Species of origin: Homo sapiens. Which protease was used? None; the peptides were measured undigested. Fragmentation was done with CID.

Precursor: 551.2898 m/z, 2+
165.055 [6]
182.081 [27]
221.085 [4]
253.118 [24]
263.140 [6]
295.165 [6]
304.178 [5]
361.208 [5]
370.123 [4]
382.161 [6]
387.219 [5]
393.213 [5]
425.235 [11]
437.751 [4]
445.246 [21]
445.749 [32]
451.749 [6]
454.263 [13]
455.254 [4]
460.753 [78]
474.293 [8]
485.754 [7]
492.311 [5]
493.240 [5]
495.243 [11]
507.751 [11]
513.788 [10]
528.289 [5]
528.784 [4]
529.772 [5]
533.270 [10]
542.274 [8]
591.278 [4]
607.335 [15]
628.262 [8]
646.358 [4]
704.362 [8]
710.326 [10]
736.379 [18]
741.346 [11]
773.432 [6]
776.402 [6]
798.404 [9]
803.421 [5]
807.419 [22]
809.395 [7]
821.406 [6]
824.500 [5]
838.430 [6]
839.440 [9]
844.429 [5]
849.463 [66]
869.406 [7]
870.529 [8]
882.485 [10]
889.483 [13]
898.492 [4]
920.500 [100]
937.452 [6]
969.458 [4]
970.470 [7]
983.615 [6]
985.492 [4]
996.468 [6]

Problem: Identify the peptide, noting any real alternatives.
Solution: FRFGVEIAY - very high, 99%

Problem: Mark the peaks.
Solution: y1 (182.081); y2 (253.118); y4 (495.243); y7 (798.404); b2 (304.178); b5 (607.335); b6 (736.379); b7 (849.463); b7 2+ (425.235); b8 (920.500); b8 2+ (460.753); b5-H2O 2+ (295.165); b8-H2O 2+ (451.749)

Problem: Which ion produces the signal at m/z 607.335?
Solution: The ion at m/z 607.335 is b5, corresponding to the first 5 residues (FRFGV), charge 1+.

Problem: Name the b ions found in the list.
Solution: b2, b5, b6, b7 and b8.

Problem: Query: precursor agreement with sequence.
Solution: The calculated m/z equals 551.2900; accordingly, the error equals -0.4 ppm.

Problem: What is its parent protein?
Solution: F-box DNA helicase 1 (FBH1, Q8NFZ0), residues 702 to 710.